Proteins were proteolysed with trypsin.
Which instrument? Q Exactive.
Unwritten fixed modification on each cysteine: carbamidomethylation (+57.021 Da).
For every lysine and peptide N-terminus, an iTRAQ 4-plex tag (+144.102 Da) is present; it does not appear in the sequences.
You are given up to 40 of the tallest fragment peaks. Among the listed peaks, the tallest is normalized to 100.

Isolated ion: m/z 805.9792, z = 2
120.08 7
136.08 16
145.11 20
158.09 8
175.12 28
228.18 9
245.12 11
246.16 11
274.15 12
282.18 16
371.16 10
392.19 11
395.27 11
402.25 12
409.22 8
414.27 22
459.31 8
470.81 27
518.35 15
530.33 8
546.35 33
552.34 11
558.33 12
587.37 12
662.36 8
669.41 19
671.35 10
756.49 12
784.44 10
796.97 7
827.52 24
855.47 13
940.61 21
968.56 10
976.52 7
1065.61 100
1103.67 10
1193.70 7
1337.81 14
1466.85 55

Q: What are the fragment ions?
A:
  175.12 y1
  409.22 y3
  671.35 y5
  784.44 y6
  855.47 y7
  968.56 y8
  1065.61 y9
  1337.81 y10
  669.41 y10²⁺
  274.15 b1
  546.35 b2
  756.49 b4
  827.52 b5
  414.27 b5²⁺
  940.61 b6
  470.81 b6²⁺
  1103.67 b7
  552.34 b7²⁺
  158.09 y1-NH3
  245.12 y2-NH3
  392.19 y3-NH3
  246.16 a1
  518.35 a2
  796.97 precursor-H2O²⁺
  282.18 int PLA
  395.27 int PLAL
  558.33 int PLALY
  120.08 imm F
  136.08 imm Y
  145.11 whole tag

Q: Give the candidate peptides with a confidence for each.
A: EKPLALYVFSR
Match probability: 99%
Other possibilities: none in contention

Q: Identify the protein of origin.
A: Aldehyde dehydrogenase family 3 member A2 (Aldh3a2, P47740), residues 356 to 366; the same sequence is also encoded elsewhere (other genes: 2).